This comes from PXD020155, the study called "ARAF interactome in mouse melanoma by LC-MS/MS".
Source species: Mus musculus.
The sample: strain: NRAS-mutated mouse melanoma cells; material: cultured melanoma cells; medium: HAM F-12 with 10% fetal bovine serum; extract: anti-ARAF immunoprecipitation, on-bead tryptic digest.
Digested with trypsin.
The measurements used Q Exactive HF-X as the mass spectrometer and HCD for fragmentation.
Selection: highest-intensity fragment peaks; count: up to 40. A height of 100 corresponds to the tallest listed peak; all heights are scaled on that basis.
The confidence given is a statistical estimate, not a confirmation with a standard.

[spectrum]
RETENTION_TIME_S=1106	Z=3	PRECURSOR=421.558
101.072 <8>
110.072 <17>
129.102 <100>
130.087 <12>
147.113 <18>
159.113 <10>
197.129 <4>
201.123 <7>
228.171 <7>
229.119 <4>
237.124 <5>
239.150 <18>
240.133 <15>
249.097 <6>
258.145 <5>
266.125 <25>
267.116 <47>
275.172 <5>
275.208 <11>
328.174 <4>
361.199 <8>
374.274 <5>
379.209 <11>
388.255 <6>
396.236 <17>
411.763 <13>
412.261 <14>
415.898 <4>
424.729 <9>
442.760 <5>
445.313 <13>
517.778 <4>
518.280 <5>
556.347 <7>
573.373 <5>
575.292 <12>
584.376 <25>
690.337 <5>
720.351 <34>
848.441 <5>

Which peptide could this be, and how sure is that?
  IDSVKPSSSSQK - 0.99

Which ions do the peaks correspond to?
{"101.072": "imm(Q)", "129.102": "y1-H2O+", "130.087": "y1-NH3+", "147.113": "y1+", "201.123": "a2+", "229.119": "b2+", "258.145": "y2-NH3+", "275.172": "y2+", "424.729": "y8++", "517.778": "y10++", "518.280": "y10++ isotope", "575.292": "y11++", "720.351": "y7+", "848.441": "y8+"}

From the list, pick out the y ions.
y1, y2, y7, y8, y10 and y11.

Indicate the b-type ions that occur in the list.
b2.